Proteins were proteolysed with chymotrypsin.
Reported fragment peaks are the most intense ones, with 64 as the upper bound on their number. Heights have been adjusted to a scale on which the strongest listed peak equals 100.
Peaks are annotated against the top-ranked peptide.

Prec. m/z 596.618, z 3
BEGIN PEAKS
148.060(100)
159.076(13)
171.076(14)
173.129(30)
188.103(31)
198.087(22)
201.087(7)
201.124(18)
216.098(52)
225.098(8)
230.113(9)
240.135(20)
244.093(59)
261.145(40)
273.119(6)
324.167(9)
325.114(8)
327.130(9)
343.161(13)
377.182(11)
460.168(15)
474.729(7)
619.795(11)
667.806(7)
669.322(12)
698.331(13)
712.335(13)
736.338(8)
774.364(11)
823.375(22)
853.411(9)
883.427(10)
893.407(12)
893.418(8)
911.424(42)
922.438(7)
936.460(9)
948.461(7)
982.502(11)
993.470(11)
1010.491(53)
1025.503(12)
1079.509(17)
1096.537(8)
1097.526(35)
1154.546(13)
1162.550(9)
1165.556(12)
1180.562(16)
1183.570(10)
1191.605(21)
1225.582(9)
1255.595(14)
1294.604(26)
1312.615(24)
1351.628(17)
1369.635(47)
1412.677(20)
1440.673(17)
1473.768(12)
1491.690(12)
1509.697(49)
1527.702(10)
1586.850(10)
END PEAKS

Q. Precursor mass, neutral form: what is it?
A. That works out to 1786.832 Da: (m/z − 1.00728) × 3.

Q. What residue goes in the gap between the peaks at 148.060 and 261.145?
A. A gap of 113.085 fits leucine or isoleucine (L/I), residue mass 113.084.

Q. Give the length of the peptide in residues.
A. Its length is 18 residues.

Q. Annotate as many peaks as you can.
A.
y1: 148.06
internal TG: 159.08
internal SL-CO: 173.13
a2: 188.10
b2-H2O: 198.09
internal SL: 201.12
b2: 216.10
internal SH: 225.10
y2: 261.15
internal TGGG: 273.12
internal VSH: 324.17
b3-H2O: 327.13
b4: 460.17
b6-H2O: 669.32
b7: 774.36
a8: 883.43
b8-H2O: 893.41
b8: 911.42
a9: 982.50
b9-NH3: 993.47
b9: 1010.49
b10-H2O: 1079.51
b10: 1097.53
b11-H2O: 1180.56
b12: 1255.60
b13-H2O: 1294.60
b13: 1312.62
b14-H2O: 1351.63
b14: 1369.64
a15: 1412.68
b15: 1440.67
b16-H2O: 1509.70
b16: 1527.70

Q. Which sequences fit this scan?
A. NTEDKVSHVSTGGGASLE (99%)

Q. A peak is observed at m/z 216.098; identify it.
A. m/z 216.098, ion b2, the first 2 residues (NT), charge 1+.

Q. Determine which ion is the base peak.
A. m/z 148.060: y1, the last residue (E), charge 1+.